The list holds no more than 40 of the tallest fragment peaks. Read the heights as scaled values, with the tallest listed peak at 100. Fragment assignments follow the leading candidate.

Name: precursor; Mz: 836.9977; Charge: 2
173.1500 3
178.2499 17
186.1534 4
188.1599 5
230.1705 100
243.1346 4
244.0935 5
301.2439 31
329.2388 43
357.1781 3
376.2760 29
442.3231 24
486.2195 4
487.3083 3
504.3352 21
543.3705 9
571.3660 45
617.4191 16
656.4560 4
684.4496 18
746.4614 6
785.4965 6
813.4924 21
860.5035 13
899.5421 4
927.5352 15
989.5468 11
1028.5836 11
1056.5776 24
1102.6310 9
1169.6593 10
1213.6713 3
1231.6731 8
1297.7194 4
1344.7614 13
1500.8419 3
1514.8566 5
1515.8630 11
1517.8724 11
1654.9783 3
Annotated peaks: {"376.2760": "y1 +K[+229.1629]", "504.3352": "y2 +Q", "617.4191": "y3 +L", "746.4614": "y4 +E", "860.5035": "y5 +N", "989.5468": "y6 +E", "1102.6310": "y7 +L", "1231.6731": "y8 +E", "1344.7614": "y9 +L", "329.2388": "b1 +[+229.1629]-V", "442.3231": "b2 +L", "571.3660": "b3 +E", "684.4496": "b4 +L", "813.4924": "b5 +E", "927.5352": "b6 +N", "1056.5776": "b7 +E", "1169.6593": "b8 +L", "1297.7194": "b9 +Q", "487.3083": "y2-NH3", "1213.6713": "y8-H2O", "301.2439": "a1", "543.3705": "a3", "656.4560": "a4", "785.4965": "a5", "899.5421": "a6", "1028.5836": "a7", "243.1346": "internal-LE", "244.0935": "internal-EN", "357.1781": "internal-LEN", "486.2195": "internal-ELEN", "230.1705": "intact tag"}
Rank 1: [+229.1629]-VLELENELQK[+229.1629] 99%
PTMs: a TMT 6/10/11-plex tag on the N-terminus and a TMT 6/10/11-plex tag on K10
Molecular formula: C69[13C]8H131N15[15N]2O23
Theoretical neutral mass: 1671.9813 Da
Precursor error: -0.3 ppm
Matched intensity: 89%
Bond coverage: 9 of 9
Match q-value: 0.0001
Residues whose order the peaks leave open: none

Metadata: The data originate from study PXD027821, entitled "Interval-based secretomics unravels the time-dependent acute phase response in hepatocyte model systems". The sample originates from Homo sapiens. Protease used: trypsin. Spectrometer: Q Exactive.